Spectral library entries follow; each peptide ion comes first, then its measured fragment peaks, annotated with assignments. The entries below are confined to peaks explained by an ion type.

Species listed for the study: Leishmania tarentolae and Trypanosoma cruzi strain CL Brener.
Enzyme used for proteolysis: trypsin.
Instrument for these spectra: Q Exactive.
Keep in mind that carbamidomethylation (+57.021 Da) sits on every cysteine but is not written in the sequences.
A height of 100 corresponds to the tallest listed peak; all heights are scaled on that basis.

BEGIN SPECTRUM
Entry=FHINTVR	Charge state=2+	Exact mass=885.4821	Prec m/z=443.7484
mz | Abundance | label
72.081 | 4 | immonium V
86.097 | 3 | immonium L/I
110.072 | 38 | immonium H
120.081 | 17 | immonium F
158.093 | 3 | y1-NH3
175.119 | 21 | y1
223.156 | 14 | int(HI-CO)
228.135 | 1 | int(IN)
251.151 | 10 | int(HI)
257.140 | 34 | a2
257.160 | 2 | y2-NH3
274.187 | 3 | y2
285.135 | 95 | b2
329.182 | 2 | int(INT)
358.210 | 1 | y3-NH3
361.209 | 3 | y6-H2O(2+)
361.702 | 3 | y6-NH3(2+)
370.214 | 100 | y6(2+)
375.238 | 5 | y3
398.219 | 12 | b3
434.741 | 3 | precursor-H2O(2+)
435.239 | 3 | precursor-NH3(2+)
472.253 | 5 | y4-NH3
489.279 | 49 | y4
585.336 | 3 | y5-NH3
602.363 | 86 | y5
739.420 | 3 | y6
END SPECTRUM
Est. probability: 0.99

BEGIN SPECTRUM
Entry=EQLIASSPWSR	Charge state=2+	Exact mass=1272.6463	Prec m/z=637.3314
mz | Abundance | label
102.056 | 7 | a1
175.120 | 5 | y1
199.181 | 8 | int(LI-CO)
227.177 | 3 | int(LI)
240.099 | 38 | b2-H2O
241.083 | 6 | b2-NH3
258.110 | 47 | b2
353.184 | 43 | b3-H2O
371.195 | 18 | b3
466.270 | 8 | b4-H2O
528.261 | 6 | y4-NH3
545.286 | 15 | y4
632.319 | 12 | y5
719.351 | 40 | y6
772.374 | 4 | y7-H2O
790.388 | 100 | y7
903.472 | 47 | y8
1016.558 | 31 | y9
END SPECTRUM
Est. probability: 0.99

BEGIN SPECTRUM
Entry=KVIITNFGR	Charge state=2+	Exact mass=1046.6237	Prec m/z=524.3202
mz | Abundance | label
84.081 | 93 | immonium K-NH3
86.097 | 15 | immonium L/I
101.108 | 12 | a1
120.081 | 3 | immonium F
175.120 | 7 | y1
200.176 | 4 | a2
210.161 | 7 | b2-H2O
211.144 | 10 | b2-NH3
228.171 | 16 | b2
313.261 | 4 | a3
323.246 | 4 | b3-H2O
341.256 | 9 | b3
493.252 | 7 | y4
515.806 | 3 | precursor-NH3(2+)
594.301 | 46 | y5
707.386 | 59 | y6
820.469 | 100 | y7
919.540 | 32 | y8
END SPECTRUM
Est. probability: 0.99